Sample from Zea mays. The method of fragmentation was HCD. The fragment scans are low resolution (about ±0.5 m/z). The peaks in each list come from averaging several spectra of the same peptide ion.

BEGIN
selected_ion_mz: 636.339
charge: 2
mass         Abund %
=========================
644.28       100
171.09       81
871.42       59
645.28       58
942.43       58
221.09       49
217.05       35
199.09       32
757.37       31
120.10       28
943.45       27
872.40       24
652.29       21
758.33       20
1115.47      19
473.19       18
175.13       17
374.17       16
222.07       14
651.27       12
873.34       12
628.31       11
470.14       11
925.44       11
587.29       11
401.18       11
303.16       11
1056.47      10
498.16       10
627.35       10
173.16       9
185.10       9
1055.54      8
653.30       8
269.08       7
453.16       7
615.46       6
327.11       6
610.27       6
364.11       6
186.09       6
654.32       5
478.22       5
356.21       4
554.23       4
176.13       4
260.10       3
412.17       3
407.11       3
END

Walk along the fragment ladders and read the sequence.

For precursor m/z 636.339 and charge 2+: neutral mass 1270.663 Da.

y series, read from the C-terminus, beginning at water plus a proton (19.018):
y1 175.13: +156.11 = R
y2 303.16: +128.03 = K/Q
y4 473.19: +170.03 = a mass that would fit A + V, or G + L/I
y5 587.29: +114.10 = N
y6 644.28: +56.99 = G
y7 757.37: +113.09 = L/I
y8 871.42: +114.05 = N
y9 942.43: +71.01 = A
y10 1055.54: +113.11 = L/I
The whole peptide (MH+) lies 216.13 above the last y ion, matching a mass that would fit C + L/I, or D + T, or E + S

Series: b; read from: N-terminus; start: a proton (1.007):
b2 217.05: +216.04 = a mass that would fit C + L/I, or D + T, or E + S
b4 401.18: +184.13 = a mass that would fit A + L/I, or P + S
b6 628.31: +227.13 = a mass that would fit A + R, or K/Q + V, or L/I + N

What the steps support is {216.04}LANLGN{170.03}(K/Q)R; they leave the rest open. Leu and Ile weigh the same, so both are written L.

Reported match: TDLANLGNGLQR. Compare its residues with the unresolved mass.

Gap 216.04 -> TD (216.075)
Gap 170.03 -> GL (170.106)
Total: 1270.663 Da calculated, 1270.663 Da from the precursor.

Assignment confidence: 0.99
Fragment ions:
y1 175.13
y2 303.16
y4 473.19
y5 587.29
y6 644.28
y7 757.37
y8 871.42
y9 942.43
y10 1055.54
b2 217.05
b4 401.18
b6 628.31
y9-17 925.44
b2-18 199.09
b5-17 498.16
b6-18 610.27
p-18^2 627.35
y7 13C 758.33
y8 13C 872.40
y9 13C 943.45